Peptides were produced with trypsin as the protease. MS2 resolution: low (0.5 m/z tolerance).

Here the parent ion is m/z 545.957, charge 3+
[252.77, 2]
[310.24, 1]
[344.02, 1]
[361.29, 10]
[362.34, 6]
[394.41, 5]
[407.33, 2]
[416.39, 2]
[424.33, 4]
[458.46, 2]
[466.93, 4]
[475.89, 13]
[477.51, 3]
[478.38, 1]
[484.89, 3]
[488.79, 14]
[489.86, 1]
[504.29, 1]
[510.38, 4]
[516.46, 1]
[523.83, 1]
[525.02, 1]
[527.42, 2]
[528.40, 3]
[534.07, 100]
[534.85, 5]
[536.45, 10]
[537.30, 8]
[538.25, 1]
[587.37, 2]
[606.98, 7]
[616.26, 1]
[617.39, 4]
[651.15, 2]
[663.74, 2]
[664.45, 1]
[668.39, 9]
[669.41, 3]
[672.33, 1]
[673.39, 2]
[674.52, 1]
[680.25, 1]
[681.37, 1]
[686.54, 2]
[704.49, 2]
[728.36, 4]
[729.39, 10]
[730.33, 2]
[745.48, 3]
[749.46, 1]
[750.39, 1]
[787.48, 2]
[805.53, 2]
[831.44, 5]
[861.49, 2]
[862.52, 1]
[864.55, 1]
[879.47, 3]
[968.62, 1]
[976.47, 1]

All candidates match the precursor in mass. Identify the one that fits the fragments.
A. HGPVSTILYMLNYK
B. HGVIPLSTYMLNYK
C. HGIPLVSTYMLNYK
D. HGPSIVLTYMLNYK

Chosen: B (HGVIPLSTYMLNYK). Matched b and y ion counts: 14 for A, 21 for B, 19 for C and 15 for D.

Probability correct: 0.99
Peak identities: 475.89 = b(9)-H2O^2+, 668.39 = y(5), 537.30 = y(4), 394.41 = b(8)-H2O^2+, 831.44 = y(6), 510.38 = y(8)^2+, 617.39 = b(6), 424.33 = y(3), 466.93 = y(7)^2+, 745.48 = b(13)^2+, 484.89 = b(9)^2+, 669.41 = y(5) 13C, 704.49 = b(7), 407.33 = b(4), 805.53 = b(8), 416.39 = y(6)^2+, 538.25 = y(4) 13C